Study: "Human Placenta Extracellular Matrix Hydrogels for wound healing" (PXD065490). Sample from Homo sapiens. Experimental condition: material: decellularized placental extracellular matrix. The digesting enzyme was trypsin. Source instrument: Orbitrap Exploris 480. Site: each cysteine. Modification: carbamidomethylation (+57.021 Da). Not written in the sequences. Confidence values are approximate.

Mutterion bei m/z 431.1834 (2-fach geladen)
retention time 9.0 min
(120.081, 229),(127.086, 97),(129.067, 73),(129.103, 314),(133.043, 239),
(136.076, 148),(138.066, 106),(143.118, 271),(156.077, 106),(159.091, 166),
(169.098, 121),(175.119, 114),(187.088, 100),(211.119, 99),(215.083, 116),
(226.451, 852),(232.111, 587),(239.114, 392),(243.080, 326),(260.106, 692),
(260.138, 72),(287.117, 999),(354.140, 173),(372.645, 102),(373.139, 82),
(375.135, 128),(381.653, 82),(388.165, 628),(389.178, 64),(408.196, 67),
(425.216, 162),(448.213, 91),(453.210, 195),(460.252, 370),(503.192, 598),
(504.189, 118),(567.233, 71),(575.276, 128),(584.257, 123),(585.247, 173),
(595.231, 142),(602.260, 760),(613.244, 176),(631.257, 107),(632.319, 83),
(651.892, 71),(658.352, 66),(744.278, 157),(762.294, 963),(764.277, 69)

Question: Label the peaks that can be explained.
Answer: 287.117 = y2 +HM, 388.165 = y3 +T, 503.192 = y4 +D, 602.260 = y5 +V, 762.294 = y6 +C, 381.653 = y6(2+), 260.106 = b2 +VC, 744.278 = y6-H2O, 372.645 = y6-H2O(2+), 232.111 = a2, 211.119 = internal TH-CO, 239.114 = internal TH, 354.140 = internal DTH, 375.135 = internal CVD, 453.210 = internal VDTH, 133.043 = imm. C(cam)

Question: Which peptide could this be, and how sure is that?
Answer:
#1 VCVDTHM | near certain, 99%

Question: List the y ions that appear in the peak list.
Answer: y2, y3, y4, y5 and y6.

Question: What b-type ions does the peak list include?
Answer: b2.

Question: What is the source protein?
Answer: Fibrillin-1 (FBN1, P35555), residues 651 to 657; the same sequence is also encoded elsewhere (other genes: 1).